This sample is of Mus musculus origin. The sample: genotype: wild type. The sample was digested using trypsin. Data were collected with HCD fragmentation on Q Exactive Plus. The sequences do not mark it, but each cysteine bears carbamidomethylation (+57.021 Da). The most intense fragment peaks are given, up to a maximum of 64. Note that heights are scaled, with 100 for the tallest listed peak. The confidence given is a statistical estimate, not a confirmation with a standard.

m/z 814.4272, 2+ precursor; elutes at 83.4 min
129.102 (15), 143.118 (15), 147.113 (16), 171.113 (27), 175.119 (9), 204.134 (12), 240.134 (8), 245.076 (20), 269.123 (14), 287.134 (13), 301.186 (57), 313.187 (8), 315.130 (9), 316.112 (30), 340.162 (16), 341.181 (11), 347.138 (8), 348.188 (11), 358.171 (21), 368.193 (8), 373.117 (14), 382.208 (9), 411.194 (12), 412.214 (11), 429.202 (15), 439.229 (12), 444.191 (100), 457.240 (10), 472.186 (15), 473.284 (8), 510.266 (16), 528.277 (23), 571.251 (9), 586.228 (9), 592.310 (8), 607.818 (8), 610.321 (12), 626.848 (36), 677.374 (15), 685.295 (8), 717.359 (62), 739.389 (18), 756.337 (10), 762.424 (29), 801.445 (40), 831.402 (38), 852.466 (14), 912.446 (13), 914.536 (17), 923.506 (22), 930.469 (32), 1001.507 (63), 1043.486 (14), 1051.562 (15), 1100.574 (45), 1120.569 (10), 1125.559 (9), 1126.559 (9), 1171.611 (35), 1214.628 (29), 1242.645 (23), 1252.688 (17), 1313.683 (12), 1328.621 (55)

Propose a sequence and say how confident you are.
VAGSAAAVAVNPCDVVK (prob. 99%)

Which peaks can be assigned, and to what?
129.102,y1-H2O
143.118,a2
147.113,y1
171.113,b2
287.134,internal AGSA
313.187,internal AAAV
368.193,b5-H2O
373.117,internal PCD
382.208,internal AVNP
439.229,b6-H2O
457.240,b6
472.186,internal PCDV
510.266,b7-H2O
528.277,b7
571.251,internal PCDVV
717.359,y6
831.402,y7
930.469,y8
1001.507,y9
1100.574,y10
1171.611,y11
1242.645,y12
1313.683,y13

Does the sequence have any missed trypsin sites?
Count: 0.

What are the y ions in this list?
y1, y6, y7, y8, y9, y10, y11, y12 and y13.

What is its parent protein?
Mitochondrial glutamate carrier 1 (Slc25a22, Q9D6M3), residues 234 to 250.